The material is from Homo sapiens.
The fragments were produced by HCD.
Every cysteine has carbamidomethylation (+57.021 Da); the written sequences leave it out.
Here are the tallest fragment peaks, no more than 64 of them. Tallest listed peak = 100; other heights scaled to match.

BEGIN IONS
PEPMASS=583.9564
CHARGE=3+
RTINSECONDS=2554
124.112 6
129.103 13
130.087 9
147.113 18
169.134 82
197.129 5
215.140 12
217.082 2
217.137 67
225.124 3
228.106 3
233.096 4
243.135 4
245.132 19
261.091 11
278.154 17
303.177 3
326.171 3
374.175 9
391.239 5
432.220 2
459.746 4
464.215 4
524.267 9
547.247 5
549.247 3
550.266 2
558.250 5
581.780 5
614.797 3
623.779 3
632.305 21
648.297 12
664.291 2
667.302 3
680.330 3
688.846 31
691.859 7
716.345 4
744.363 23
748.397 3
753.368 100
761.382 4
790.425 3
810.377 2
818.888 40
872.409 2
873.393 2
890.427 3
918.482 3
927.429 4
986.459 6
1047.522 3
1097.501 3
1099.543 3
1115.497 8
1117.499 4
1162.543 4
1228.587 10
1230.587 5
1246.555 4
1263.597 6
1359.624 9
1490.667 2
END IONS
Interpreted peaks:
ion	m/z
y1	147.113
y2	278.154
y3	391.239
y6	790.425
y7	918.482
y7++	459.746
y8	1047.522
y8++	524.267
y9++	581.780
y10	1263.597
y10++	632.305
y11++	688.846
y12++	753.368
y13++	818.888
b2	245.132
b3	374.175
b10	1230.587
b11	1359.624
y1-H2O	129.103
y1-NH3	130.087
y11-NH3++	680.330
y12-H2O++	744.363
y13-NH3++	810.377
a2	217.137
internal LT-H2O	197.129
internal LT	215.140
internal TD	217.082
internal EL-H2O	225.124
internal ME-CO	233.096
internal EL	243.135
internal ME	261.091
Peptide: LMELTDEQRNELMK (confidence 0.99)
Precursor mass error: +2.1 ppm | Matched intensity: 69% | Source protein: Ubiquitin carboxyl-terminal hydrolase 47 (USP47, Q96K76) | Location: 1324-1337 | Precursor neutral mass: 1748.847 Da | Order taken from the database: R9-N10